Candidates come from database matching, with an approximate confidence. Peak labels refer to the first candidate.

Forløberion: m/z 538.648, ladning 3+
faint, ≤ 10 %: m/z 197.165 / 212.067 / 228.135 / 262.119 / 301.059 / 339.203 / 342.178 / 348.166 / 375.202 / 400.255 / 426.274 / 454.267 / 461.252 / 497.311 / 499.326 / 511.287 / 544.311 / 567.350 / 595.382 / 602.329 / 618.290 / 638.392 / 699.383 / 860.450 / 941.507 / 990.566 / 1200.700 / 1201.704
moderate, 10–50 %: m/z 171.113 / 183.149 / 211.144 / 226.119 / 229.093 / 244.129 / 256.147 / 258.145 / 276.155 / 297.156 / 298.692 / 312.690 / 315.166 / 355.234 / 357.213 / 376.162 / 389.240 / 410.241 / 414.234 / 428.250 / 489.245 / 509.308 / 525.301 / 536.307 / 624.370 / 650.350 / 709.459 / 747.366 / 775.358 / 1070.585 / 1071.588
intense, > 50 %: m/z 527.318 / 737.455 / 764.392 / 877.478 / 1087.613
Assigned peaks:
b2 171.113
internal-IP-CO 183.149
internal-IP 211.144
internal-IN 228.135
internal-NN 229.093
internal-DK 244.129
a3 258.145
internal-NF 262.119
y2 276.155
b6 2+ 312.690
internal-ADK 315.166
internal-INN 342.178
internal-DKI 357.213
internal-NFL 375.202
internal-NNF 376.162
y3 389.240
b4 414.234
internal-ADKI 428.250
internal-DKIP 454.267
internal-INNF 489.245
a5 499.326
b5-H2O 509.308
b5 527.318
y4 536.307
y9 2+ 544.311
b6 624.370
y5 650.350
internal-PIINNF 699.383
a7 709.459
b7 737.455
y6-NH3 747.366
y6 764.392
y7-NH3 860.450
y7 877.478
y8 990.566
y9-NH3 1070.585
y9-NH3 M+1 1071.588
y9 1087.613
y10 1200.700
y10 M+1 1201.704
Best candidate: VADKIPIINNFLEK
Confidence: 0.99
Mods: none; Theoretical neutral mass: 1612.9188 Da; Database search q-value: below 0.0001; From protein: Phosphoglycerate kinase (EHI_188180, C4M192); Taxon: Entamoeba histolytica

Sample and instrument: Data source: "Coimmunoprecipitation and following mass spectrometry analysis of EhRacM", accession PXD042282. Sample from Entamoeba histolytica HM-1:IMSS. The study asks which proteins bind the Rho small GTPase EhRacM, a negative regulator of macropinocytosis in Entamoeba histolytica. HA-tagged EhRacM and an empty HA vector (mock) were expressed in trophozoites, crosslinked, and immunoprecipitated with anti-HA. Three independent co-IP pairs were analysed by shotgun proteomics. Enzymatic digestion was performed using trypsin. Data acquired on Orbitrap Fusion Lumos.